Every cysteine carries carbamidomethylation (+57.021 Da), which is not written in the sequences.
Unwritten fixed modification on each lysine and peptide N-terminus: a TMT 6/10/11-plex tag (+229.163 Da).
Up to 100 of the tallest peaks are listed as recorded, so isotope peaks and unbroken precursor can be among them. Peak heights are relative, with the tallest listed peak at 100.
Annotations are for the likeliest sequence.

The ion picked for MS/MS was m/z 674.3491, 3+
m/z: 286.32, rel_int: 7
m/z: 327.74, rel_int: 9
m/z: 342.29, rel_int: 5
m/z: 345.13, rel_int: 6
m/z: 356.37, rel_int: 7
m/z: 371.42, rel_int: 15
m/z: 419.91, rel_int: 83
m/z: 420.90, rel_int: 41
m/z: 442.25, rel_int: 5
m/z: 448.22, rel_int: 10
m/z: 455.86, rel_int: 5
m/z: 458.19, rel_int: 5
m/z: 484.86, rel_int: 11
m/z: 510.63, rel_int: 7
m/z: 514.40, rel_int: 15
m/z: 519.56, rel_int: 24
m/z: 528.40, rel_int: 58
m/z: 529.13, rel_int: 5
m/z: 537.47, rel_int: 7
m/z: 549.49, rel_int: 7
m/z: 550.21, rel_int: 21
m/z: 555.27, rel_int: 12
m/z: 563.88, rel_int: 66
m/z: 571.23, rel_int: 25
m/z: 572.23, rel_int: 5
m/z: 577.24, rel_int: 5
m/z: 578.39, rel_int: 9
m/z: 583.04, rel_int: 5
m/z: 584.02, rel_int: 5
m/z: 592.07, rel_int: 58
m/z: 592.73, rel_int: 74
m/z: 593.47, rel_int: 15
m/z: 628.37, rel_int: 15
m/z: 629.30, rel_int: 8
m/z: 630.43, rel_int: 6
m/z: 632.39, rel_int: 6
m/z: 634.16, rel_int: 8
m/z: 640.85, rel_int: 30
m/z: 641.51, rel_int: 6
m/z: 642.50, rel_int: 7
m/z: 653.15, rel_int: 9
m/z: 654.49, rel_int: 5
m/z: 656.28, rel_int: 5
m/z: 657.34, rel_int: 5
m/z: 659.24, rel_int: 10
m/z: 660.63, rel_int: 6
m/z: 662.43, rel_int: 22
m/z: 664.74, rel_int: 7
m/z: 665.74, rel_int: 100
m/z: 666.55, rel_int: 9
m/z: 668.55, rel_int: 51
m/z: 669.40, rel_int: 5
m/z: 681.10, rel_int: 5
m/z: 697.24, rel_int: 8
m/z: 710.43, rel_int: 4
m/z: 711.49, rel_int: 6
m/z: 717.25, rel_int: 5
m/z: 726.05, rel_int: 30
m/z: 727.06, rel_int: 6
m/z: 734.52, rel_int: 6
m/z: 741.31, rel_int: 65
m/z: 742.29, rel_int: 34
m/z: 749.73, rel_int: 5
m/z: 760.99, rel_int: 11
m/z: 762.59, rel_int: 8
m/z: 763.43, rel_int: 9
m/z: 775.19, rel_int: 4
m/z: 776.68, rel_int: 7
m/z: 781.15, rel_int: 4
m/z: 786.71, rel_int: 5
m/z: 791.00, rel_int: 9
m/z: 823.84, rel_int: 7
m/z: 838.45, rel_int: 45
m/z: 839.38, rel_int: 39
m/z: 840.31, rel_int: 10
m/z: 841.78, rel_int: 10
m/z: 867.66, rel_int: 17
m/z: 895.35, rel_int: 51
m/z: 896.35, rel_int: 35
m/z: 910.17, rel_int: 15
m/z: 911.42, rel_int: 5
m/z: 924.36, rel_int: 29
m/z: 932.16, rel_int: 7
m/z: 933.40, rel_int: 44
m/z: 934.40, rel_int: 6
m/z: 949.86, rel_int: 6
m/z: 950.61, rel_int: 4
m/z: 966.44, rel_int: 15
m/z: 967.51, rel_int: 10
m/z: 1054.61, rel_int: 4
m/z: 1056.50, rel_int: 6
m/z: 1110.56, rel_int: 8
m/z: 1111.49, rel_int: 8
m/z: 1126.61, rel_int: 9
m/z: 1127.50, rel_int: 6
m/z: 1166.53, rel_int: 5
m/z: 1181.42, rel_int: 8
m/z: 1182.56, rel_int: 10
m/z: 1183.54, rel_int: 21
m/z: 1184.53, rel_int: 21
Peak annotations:
345.13 → y3
458.19 → y4
571.23 → y5
628.37 → y6
741.31 → y7
371.42 → y7²⁺
838.45 → y8
895.35 → y9
448.22 → y9²⁺
966.44 → y10
1110.56 → y12
327.74 → b4²⁺
711.49 → b5
484.86 → b8²⁺
528.40 → b9²⁺
1126.61 → b10
563.88 → b10²⁺
1183.54 → b11
592.73 → b11²⁺
640.85 → b12²⁺
697.24 → b13²⁺
726.05 → b14²⁺
867.66 → b17²⁺
924.36 → b18²⁺
1166.53 → b11-NH3
668.55 → prec-H2O³⁺
572.23 → y5 isotope
629.30 → y6 isotope
742.29 → y7 isotope
896.35 → y9 isotope
967.51 → y10 isotope
1127.50 → b10 isotope
Best candidate: RGPNGEAGSAGPP[Oxidation]GP[Oxidation]P[Oxidation]GLR (0.90)
Modifications: oxidation on P13, oxidation on P15 and oxidation on P16; Formula: C81[13C]4H138N27[15N]O29; Mass error: -1.7 ppm; Share of listed intensity explained: 48%; Bonds covered: 14 of 18; From protein: Collagen alpha-2(I) chain (COL1A2, P08123); Protein positions: 381-399

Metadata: The sample under study is from Homo sapiens. The study engineers an Fc-based transport vehicle binding CD98hc (SLC3A2) to carry antibodies across the blood-brain barrier, and characterises its kinetics and biodistribution in knock-in mice and cynomolgus monkeys. These runs are TMT-multiplexed proteomics of isolated brain vessels (capillaries), likely used to profile membrane transporter targets such as CD98hc at the blood-brain barrier. The runs are two TMT sets, each split into 8 high-pH fractions. enzyme=trypsin. Instrument: Orbitrap Fusion, CID. MS2 resolution: low (0.5 m/z tolerance).